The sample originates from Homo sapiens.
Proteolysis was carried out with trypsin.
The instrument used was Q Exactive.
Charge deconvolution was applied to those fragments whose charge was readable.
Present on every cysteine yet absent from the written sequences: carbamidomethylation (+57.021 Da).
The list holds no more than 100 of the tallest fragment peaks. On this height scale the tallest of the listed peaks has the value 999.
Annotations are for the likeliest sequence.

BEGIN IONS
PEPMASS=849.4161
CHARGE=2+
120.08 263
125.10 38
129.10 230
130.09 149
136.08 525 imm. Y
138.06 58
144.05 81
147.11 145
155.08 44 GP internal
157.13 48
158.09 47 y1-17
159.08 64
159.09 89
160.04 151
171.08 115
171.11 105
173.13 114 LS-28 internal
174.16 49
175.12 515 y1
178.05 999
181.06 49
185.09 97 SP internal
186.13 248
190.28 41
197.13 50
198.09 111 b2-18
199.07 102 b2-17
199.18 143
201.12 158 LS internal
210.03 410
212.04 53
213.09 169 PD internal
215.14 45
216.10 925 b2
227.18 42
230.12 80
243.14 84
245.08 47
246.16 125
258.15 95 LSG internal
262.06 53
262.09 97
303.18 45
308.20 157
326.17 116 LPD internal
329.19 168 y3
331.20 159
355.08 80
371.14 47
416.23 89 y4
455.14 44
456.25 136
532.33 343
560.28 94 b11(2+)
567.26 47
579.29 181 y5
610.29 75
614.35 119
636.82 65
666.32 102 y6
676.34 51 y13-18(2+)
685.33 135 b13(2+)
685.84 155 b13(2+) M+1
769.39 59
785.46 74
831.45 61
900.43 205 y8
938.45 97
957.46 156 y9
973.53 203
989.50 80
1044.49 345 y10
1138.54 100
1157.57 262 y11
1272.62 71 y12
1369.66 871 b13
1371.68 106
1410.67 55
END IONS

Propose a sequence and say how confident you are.
SQLPDLSGPHSYSPGR
Match confidence: very high
Not ruled out: n/a

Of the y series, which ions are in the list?
y1, y3, y4, y5, y6, y8, y9, y10, y11 and y12.

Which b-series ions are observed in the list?
b2, b11 and b13.